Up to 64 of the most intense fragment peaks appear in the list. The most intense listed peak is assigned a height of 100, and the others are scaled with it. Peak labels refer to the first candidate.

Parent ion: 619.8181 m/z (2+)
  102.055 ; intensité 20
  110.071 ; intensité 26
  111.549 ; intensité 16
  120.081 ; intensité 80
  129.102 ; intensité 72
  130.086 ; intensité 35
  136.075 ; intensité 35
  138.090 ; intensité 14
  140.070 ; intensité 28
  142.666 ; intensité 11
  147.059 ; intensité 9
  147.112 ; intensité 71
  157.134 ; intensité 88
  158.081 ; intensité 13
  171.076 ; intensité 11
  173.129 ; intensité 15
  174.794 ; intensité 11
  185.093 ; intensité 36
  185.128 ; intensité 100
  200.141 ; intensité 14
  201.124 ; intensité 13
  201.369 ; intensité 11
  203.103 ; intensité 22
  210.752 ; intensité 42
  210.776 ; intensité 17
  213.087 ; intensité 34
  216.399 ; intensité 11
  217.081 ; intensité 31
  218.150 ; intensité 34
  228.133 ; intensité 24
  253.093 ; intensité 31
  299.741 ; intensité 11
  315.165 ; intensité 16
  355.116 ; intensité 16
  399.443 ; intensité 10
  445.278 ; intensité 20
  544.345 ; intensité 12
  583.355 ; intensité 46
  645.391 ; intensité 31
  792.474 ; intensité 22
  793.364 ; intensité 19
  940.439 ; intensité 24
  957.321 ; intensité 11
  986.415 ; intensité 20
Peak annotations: 147.112 is y1 | 218.150 is y2 | 445.278 is y4 | 544.345 is y5 | 645.391 is y6 | 792.474 is y7 | 129.102 is y1-H2O | 130.086 is y1-NH3 | 200.141 is y2-H2O | 201.124 is y2-NH3 | 213.087 is b2-H2O | 102.055 is a1 | 203.103 is a2 | 315.165 is int(TVN) | 120.081 is imm(F)
Putative IDs: {"ETTDFTVNLAK": "99%"}
Calculated monoisotopic mass: 1237.6190 Da
Precursor mass error: +2.1 ppm
Measured neutral mass: 1237.622 Da

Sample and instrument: The sample originates from Bacillus subtilis subsp. subtilis str. 168. Sample conditions: strain: 168. Cleaved with trypsin. For these measurements the instrument was Q Exactive.